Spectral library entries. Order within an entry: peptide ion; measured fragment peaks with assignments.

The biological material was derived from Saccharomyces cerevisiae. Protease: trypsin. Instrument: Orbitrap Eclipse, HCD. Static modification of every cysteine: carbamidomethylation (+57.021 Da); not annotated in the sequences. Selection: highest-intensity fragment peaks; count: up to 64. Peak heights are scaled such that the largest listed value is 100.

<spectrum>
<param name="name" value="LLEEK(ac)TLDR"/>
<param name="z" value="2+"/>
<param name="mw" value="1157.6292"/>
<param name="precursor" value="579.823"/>
<x>110.071 120.081 126.092 136.076 173.129 175.120 181.566 199.181 207.113 215.140 227.176 241.083 243.135 246.157 259.093 270.182 282.146 288.204 290.147 337.696 356.219 360.200 371.187 379.212 389.197 403.231 407.207 411.189 417.192 429.199 435.202 448.728 453.213 457.733 460.253 463.974 464.960 475.227 481.208 489.281 504.279 512.236 523.282 531.325 561.192 588.312 607.829 665.343 672.330 674.384 687.380 758.454 763.412 772.432 774.411 785.417 803.427 819.400 890.439 896.453 914.458 932.470 944.516 1045.554</x>
<abundance>9 9 23 6 4 20 6 63 2 4 23 2 7 4 2 2 2 2 8 4 3 4 2 2 11 10 6 6 6 2 6 4 2 2 2 2 2 5 3 2 25 4 3 3 2 3 4 3 2 25 3 3 3 2 6 4 39 2 4 2 13 100 3 20</abundance>
<label>"" "" "Imm-K(ac)-NH3" "" "" "y1" "" "a2" "" "internal-TL" "b2" "internal-EE-H2O" "internal-LE" "" "internal-EE" "" "" "" "y2" "y5++" "b3" "" "" "" "" "y3" "" "internal-EEK(ac)-H2O" "" "internal-EEK(ac)" "" "" "" "y7-H2O++" "" "" "" "" "" "" "y4" "" "y8++" "" "" "" "" "" "" "y5" "" "" "" "" "" "y6-H2O" "y6" "" "" "" "y7-H2O" "y7" "" "y8"</label>
</spectrum>
Confidence: 99%

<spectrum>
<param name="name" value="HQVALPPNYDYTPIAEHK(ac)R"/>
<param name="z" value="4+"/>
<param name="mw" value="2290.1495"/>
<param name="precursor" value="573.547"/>
<x>157.134 175.119 181.563 183.113 183.150 185.129 185.165 201.124 212.104 214.156 230.114 242.151 266.125 284.198 289.163 303.178 314.172 330.679 355.235 381.214 399.225 431.726 436.231 446.755 450.214 452.252 459.267 470.262 482.285 499.300 516.779 521.320 549.316 563.298 565.293 581.623 611.327 612.384 652.307 660.351 676.382 682.365 683.422 685.365 718.379 747.420 773.435 817.463 832.469 853.528 860.467 862.443 864.389 864.463 892.501 917.525 921.444 934.501 960.509 961.512 993.549 1032.549 1034.499 1156.616</x>
<abundance>7 16 15 7 7 5 5 20 5 5 16 10 8 30 7 9 5 22 6 66 12 9 16 13 20 35 20 6 6 11 5 6 40 65 6 5 5 11 12 60 54 15 22 5 6 77 5 5 7 9 9 100 10 7 34 23 9 8 6 17 7 10 5 5</abundance>
<label>"" "y1" "" "" "" "" "" "" "" "" "" "" "b2" "" "" "" "" "" "" "" "" "" "b4" "y7++" "" "" "" "" "y3" "" "" "a5" "b5" "" "" "y14+++" "y4" "" "" "" "" "y5" "" "" "" "" "" "" "" "" "" "" "" "" "y7" "" "" "" "" "" "y8" "" "" "y9"</label>
</spectrum>
Confidence: 99%